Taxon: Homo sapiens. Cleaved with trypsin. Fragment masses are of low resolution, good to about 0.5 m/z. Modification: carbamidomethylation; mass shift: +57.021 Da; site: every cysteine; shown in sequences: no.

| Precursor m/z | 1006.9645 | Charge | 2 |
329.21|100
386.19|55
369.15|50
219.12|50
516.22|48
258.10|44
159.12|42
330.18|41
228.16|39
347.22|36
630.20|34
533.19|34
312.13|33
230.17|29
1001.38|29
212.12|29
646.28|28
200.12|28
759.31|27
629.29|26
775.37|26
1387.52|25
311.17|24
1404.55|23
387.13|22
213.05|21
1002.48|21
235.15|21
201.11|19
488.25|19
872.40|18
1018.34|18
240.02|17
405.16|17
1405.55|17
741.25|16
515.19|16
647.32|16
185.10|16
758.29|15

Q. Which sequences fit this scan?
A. {"QAWFIENEEQEYVQTV": "high, 99%"}

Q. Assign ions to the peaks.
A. y2 219.12, y3 347.22, b2 200.12, b3 386.19, b4 533.19, b5 646.28, b6 775.37, b8 1018.34, b11 1404.55, y3-18 329.21, b3-17 369.15, b4-18 515.19, b4-17 516.22, b5-17 629.29, b6-17 758.29, b7-17 872.40, b8-17 1001.38, b11-17 1387.52, Imm-W 159.12, b8-17 13C 1002.48, b11 13C 1405.55

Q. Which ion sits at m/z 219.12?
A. m/z 219.12 = y2; the last 2 residues (TV), charge 1+.